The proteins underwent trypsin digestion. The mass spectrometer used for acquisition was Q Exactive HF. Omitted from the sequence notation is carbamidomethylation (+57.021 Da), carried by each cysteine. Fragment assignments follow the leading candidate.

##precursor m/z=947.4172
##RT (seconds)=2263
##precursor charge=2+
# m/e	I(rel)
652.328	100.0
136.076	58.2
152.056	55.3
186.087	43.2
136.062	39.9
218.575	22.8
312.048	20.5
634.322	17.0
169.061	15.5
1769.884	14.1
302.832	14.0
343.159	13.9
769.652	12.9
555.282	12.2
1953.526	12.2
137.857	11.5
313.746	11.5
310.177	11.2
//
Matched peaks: 310.177 = y2+ | 555.282 = y5+ | 652.328 = y6+ | 186.087 = b2+ | 634.322 = y6-H2O+ | 169.061 = b2-NH3+ | 343.159 = internal PTGS | 136.076 = imm. Y
Peptide: ANYGDGTSGTNGFPTGSYK
Confidence: 60%
Neutral mass: 1892.820 Da